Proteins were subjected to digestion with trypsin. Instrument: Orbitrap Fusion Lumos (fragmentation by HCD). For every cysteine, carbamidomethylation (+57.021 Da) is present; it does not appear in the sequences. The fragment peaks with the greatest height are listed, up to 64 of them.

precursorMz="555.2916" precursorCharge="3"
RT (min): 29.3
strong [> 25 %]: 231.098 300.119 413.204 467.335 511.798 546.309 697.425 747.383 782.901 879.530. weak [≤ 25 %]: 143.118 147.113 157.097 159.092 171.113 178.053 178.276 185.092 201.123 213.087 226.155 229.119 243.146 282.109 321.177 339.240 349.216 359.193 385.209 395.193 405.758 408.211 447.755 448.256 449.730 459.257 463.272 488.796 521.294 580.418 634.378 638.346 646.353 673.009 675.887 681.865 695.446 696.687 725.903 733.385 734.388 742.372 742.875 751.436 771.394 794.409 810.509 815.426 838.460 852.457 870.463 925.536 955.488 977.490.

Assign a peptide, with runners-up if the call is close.
VAMNRAQVCLISSSK
Probability: 99%

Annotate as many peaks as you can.
a2 (143.12), y1 (147.11), b2 (171.11), y3 (321.18), y4 (408.21), y5 (521.29), y6 (634.38), y12^2+ (681.87), y13^2+ (747.38), b7 (771.39), y14^2+ (782.90), y7 (794.41), b8-H2O (852.46), b8 (870.46)

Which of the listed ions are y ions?
y1, y3, y4, y5, y6, y7, y12, y13 and y14.

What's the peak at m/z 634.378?
m/z 634.378 is labelled y6, which refers to the last 6 residues (LISSSK), charge 1+.

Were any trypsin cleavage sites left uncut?
The count is 1, after R5.